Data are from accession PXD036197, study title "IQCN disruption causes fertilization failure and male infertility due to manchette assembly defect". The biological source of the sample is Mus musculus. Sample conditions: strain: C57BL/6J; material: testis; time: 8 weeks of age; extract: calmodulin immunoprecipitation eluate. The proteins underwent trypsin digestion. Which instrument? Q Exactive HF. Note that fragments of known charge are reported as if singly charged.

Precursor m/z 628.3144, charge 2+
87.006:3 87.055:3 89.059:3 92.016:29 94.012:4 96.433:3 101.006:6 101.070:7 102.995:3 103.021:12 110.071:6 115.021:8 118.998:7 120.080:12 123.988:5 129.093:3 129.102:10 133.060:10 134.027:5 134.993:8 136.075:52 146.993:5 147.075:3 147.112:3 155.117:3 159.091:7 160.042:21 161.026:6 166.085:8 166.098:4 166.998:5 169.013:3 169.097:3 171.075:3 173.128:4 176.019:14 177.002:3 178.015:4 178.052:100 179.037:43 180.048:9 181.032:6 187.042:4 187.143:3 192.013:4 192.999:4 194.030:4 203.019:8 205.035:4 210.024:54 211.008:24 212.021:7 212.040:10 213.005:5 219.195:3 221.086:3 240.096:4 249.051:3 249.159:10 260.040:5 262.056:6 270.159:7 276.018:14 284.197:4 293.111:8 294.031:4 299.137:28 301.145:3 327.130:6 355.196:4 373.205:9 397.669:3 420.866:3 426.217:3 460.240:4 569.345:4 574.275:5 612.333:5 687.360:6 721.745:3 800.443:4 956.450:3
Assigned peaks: 87.055 is immonium N | 129.102 is y1-H2O | 136.075 is immonium Y | 147.112 is y1 | 299.137 is a2 | 327.130 is b2 | 355.196 is y3-H2O | 373.205 is y3 | 460.240 is y4 | 574.275 is y5 | 687.360 is y6 | 800.443 is y7
Candidate: YYEILNSPEK (90%)
Theoretical neutral mass: 1254.6132 Da | Backbone bonds with an ion: 7 of 9 | Neutral mass: 1254.614 Da | Cleavage: one end was not made by the enzyme | Order taken from the database: P8-E9